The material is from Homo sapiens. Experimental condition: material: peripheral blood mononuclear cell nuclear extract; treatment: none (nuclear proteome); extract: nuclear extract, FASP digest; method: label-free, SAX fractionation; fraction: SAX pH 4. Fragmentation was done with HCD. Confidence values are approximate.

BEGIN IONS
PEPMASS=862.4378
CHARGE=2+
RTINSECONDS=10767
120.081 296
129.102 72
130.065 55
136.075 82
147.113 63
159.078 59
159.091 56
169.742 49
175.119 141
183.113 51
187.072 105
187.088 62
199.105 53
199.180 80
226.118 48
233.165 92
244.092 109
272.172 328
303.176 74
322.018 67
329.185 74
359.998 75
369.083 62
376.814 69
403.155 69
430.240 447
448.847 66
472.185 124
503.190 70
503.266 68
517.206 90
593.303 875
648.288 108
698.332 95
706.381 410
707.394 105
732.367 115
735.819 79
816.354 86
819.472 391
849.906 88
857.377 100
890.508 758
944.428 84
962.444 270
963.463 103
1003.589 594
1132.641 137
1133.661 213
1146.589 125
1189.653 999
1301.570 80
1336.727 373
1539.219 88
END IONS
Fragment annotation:
120.081  F immonium
136.075  Y immonium
159.078  a2
175.119  y1
187.072  b2
244.092  b3
272.172  y2
430.240  y4
517.206  b6-H2O
593.303  y5
706.381  y6
732.367  y14-NH3²⁺
816.354  b9-H2O
819.472  y7
890.508  y8
1003.589  y9
1132.641  y10
1189.653  y11
1336.727  y12
Leading candidate: GEGGSFGELALIYGTPR
Confidence: 0.99
Modified residues: none
Calculated monoisotopic mass: 1722.8577 Da
Explained intensity: 68%
Protein match: cAMP-dependent protein kinase type I-alpha regulatory subunit (PRKAR1A, P10644)
Residues: 195-211
Protein's organism: Homo sapiens
Precursor neutral mass: 1722.861 Da
Order not shown by the fragments: G1-E2, G4-S5, G14-T15